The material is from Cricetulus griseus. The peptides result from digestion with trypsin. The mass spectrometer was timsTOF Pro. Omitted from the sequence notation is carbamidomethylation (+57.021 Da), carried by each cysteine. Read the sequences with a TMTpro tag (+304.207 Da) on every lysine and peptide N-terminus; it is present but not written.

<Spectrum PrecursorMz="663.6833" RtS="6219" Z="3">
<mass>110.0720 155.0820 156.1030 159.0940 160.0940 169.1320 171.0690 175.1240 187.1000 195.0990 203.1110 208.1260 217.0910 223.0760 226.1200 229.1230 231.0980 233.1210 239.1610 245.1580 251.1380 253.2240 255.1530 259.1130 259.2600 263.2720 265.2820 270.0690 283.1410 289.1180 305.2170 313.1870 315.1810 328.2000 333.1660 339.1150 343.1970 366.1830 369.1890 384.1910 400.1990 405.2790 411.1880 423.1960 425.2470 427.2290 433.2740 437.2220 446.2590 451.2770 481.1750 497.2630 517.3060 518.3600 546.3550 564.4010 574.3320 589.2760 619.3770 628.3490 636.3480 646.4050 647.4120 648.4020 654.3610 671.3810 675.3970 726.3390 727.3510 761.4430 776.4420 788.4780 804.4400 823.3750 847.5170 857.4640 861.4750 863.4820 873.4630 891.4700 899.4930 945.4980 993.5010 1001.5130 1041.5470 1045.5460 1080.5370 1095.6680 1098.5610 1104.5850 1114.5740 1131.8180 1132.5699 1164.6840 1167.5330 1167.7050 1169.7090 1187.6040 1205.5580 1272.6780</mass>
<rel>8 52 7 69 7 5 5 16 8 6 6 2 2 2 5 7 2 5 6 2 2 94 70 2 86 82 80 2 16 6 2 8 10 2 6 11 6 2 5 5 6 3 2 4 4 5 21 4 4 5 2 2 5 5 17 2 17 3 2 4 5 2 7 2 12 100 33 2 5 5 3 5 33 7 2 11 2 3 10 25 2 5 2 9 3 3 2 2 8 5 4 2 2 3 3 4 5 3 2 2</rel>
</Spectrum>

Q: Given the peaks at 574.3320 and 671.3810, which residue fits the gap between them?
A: The match is proline (P): gap 97.0490, residue mass 97.0528.

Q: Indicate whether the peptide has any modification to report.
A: None.

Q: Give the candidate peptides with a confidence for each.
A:
#1 QLEESPGSWPGAGTIR (very high, 99%)

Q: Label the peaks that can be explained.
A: 671.3810 -> y7 | 804.4400 -> b4 | 675.3970 -> b3 | 891.4700 -> b5 | 433.2740 -> b1 | 574.3320 -> y6 | 546.3550 -> b2 | 283.1410 -> int PGAG | 654.3610 -> y7-NH3 | 857.4640 -> y8 | 873.4630 -> b5-H2O | 1001.5130 -> y10 | 1098.5610 -> y11 | 343.1970 -> int AGTI | 1104.5850 -> a8 | 226.1200 -> int PGA | 518.3600 -> a2 | 517.3060 -> y5 | 1114.5740 -> b8-H2O | 863.4820 -> a5 | 405.2790 -> a1 | 1045.5460 -> b7 | 776.4420 -> a4 | 1132.5699 -> b8

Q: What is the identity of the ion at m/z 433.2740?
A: The ion observed at m/z 433.2740 is b1. It represents the first residue (Q), charge 1+.

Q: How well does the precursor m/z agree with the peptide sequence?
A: Error in ppm: -0.4 (calculated m/z 663.6835).

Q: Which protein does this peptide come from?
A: Mannose-1-phosphate guanylyltransferase regulatory subunit alpha (Gmppa, G3I624), residues 206 to 221.

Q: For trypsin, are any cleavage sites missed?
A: None present.